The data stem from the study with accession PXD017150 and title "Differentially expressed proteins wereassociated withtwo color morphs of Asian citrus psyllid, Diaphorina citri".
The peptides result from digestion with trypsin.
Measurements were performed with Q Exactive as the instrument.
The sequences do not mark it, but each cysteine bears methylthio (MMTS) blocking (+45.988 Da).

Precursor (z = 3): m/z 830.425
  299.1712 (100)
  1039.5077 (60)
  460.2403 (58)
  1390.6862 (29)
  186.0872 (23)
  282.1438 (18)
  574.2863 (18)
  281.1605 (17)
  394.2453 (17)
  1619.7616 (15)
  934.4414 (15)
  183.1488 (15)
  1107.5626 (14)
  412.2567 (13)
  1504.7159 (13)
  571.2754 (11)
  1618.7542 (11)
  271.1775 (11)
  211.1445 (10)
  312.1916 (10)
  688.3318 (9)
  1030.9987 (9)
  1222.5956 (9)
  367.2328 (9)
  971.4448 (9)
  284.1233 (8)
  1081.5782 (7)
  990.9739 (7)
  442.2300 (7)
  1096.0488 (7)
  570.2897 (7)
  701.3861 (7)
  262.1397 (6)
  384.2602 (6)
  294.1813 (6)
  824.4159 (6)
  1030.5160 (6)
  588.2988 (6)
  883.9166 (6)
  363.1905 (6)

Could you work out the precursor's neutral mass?
The neutral mass is 2488.253 Da, from (m/z − 1.00728) × 3.

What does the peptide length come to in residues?
22 residues in total.

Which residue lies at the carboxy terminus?
Lysine, K.

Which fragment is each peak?
262.1397 -> y2 +DK, 363.1905 -> y3 +T, 460.2403 -> y4 +P, 588.2988 -> y5 +Q, 701.3861 -> y6 +I, 1107.5626 -> y9 +YDK, 1222.5956 -> y10 +D, 1390.6862 -> y12 +PA, 1504.7159 -> y13 +N, 1619.7616 -> y14 +D, 883.9166 -> y15(2+) +F, 934.4414 -> y16(2+) +T, 990.9739 -> y17(2+) +L, 1039.5077 -> y18(2+) +P, 1096.0488 -> y19(2+) +L, 186.0872 -> b2 +QG, 299.1712 -> b3 +L, 412.2567 -> b4 +L, 442.2300 -> y4-H2O, 570.2897 -> y5-H2O, 571.2754 -> y5-NH3, 1030.9987 -> y18-NH3(2+), 281.1605 -> b3-H2O, 282.1438 -> b3-NH3, 394.2453 -> b4-H2O, 271.1775 -> a3, 384.2602 -> a4, 824.4159 -> precursor-H2O(3+), 183.1488 -> internal LP-CO, 211.1445 -> internal LP, 284.1233 -> internal PAD, 294.1813 -> internal PLT-H2O, 312.1916 -> internal PLT, 574.2863 -> internal PLTFD, 688.3318 -> internal PLTFDN

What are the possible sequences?
* QGLLPLTFDNPADYDKIQPTDK (99%)

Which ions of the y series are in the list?
y2, y3, y4, y5, y6, y9, y10, y12, y13, y14, y15, y16, y17, y18 and y19.

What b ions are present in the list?
b2, b3 and b4.